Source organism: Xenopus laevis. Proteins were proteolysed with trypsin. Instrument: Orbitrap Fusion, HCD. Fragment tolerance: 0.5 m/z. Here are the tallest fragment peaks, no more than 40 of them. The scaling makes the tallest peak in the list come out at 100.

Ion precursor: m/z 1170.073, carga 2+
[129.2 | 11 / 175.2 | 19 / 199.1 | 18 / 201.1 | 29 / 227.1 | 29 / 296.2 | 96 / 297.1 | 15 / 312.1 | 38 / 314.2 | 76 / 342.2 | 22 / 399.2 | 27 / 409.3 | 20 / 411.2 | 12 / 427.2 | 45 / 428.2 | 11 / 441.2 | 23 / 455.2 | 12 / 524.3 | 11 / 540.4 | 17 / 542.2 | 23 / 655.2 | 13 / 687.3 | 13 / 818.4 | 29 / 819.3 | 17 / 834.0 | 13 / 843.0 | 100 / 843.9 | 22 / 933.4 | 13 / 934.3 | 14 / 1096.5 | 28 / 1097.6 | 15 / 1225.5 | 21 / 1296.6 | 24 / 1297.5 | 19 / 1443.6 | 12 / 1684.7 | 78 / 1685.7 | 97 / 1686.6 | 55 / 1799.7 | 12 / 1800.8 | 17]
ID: ISLLLDPGSFAEYDMFVEHR (confident)
Chemical formula: C107H159N25O32S | Calculated mass: 2338.1304 Da | Intensity explained: 78% | Bond coverage: 15 of 19 | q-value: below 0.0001 | Measured neutral mass: 2338.131 Da | Order not fixed by the main ion series: I1-S2, P7-S9, F16-V17
Fragment annotation:
mz,ion
175.2,y1+
312.1,y2+
441.2,y3+
687.3,y5+
818.4,y6+
933.4,y7+
1096.5,y8+
1225.5,y9+
1296.6,y10+
1443.6,y11+
1684.7,y14+
843.0,y14++
1799.7,y15+
201.1,b2+
314.2,b3+
427.2,b4+
655.2,b6+
834.0,y14-H2O++
296.2,b3-H2O+
409.3,b4-H2O+
399.2,a4+
540.4,b5+ or y4+
428.2,b4+ isotope
819.3,y6+ isotope
1097.6,y8+ isotope
1297.5,y10+ isotope
1685.7,y14+ isotope